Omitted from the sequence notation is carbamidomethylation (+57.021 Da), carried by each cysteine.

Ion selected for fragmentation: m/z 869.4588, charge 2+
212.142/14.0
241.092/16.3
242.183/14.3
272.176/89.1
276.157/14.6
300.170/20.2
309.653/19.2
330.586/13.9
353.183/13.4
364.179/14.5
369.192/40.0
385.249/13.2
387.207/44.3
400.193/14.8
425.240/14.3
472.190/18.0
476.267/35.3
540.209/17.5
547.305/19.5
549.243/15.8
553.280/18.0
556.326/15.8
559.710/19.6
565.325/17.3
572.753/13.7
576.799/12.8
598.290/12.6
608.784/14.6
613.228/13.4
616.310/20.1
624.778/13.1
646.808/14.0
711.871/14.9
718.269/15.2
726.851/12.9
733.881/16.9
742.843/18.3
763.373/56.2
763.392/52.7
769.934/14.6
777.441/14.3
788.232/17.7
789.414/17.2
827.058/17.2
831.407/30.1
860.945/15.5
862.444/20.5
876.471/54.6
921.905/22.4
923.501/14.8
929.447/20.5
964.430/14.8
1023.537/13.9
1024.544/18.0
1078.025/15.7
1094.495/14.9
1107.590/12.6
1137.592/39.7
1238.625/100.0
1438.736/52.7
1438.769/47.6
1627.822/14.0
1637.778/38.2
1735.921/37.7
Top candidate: WISLTNFISEATVEK
Reliability: near certain
Competing matches: n/a
Mods: none
Elemental formula: C80H124N18O25
Matched intensity: 40%
Bonds covered: 10 of 14
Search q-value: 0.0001
Protein's organism: Homo sapiens
Marked peaks:
1238.625 → y11
272.176 → a2
876.471 → y8
763.392 → y7
1438.736 → y13
387.207 → b3
369.192 → b3-H2O
1137.592 → y10
476.267 → y4
862.444 → b7
300.170 → b2
547.305 → y5
860.945 → prec-NH3++
276.157 → y2
1023.537 → y9

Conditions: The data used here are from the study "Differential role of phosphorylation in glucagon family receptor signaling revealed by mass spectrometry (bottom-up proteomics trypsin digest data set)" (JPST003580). Taxon: Homo sapiens. FreeStyle 293-F lysates; anti-FLAG (or streptavidin) enrichment on AssayMap Bravo; reduction, alkylation, trypsin/Lys-C digest; nanoElute C18 80 min gradient on timsTOF Pro, DDA-PASEF and DIA-PASEF; Mascot search and Skyline quantification. The proteins underwent trypsin digestion.